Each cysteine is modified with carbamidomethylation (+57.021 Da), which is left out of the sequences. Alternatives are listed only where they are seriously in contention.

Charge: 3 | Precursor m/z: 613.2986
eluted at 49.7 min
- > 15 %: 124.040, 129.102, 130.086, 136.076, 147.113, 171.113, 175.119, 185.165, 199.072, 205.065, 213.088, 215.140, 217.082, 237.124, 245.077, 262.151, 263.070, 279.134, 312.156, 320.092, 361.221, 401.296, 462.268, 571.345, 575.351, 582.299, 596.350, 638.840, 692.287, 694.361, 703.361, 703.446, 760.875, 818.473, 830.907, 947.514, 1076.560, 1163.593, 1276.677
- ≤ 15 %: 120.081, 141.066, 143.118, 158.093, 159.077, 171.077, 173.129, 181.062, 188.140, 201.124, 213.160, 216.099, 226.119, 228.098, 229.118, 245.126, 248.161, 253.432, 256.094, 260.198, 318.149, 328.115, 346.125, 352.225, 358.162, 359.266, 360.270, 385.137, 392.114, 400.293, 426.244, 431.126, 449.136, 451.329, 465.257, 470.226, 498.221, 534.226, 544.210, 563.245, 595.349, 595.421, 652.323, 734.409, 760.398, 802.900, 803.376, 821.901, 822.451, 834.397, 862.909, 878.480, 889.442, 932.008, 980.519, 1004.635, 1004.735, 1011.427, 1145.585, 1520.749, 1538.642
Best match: LGM[Oxidation]DELSEEDKLTVSR
Estimated confidence: 0.99
Could also be: none
Precursor mass error: -1.9 ppm
Neutral mass: 1836.874 Da
Stretches of unproven order: none
Peaks accounted for: 175.12 = y_1, 262.15 = y_2, 361.22 = y_3, 462.27 = y_4, 575.35 = y_5, 703.45 = y_6, 352.23 = y_6^2+, 818.47 = y_7, 947.51 = y_8, 1076.56 = y_9, 1163.59 = y_10, 582.30 = y_10^2+, 1276.68 = y_11, 638.84 = y_11^2+, 703.36 = y_12^2+, 1520.75 = y_13, 760.88 = y_13^2+, 834.40 = y_14^2+, 862.91 = y_15^2+, 171.11 = b_2, 318.15 = b_3, 158.09 = y_1-NH3, 245.13 = y_2-NH3, 465.26 = y_8-H2O^2+, 1145.59 = y_10-H2O, 694.36 = y_12-H2O^2+, 830.91 = y_15-CH4SO^2+, 498.22 = b_5-CH4SO, 544.21 = b_5-H2O, 143.12 = a_2, 173.13 = internal LS-CO, 199.07 = internal SE-H2O, 201.12 = internal LS, 205.07 = internal GM[Oxidation], 215.14 = internal LT, 217.08 = internal SE, 245.08 = internal DE, 263.07 = internal M[Oxidation]D, 320.09 = internal GM[Oxidation]D, 328.12 = internal SEE-H2O, 346.13 = internal SEE, 358.16 = internal DEL, 392.11 = internal M[Oxidation]DE, 449.14 = internal GM[Oxidation]DE

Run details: The specimen is from Homo sapiens. Conditions of this sample: clinical group: histologically normal; time: fetal; material: liver; extract: basic reversed-phase peptide fractionation; method: basic reversed-phase fractionation, LTQ Orbitrap Elite; fraction: 22. The technique used to fragment the peptides was HCD.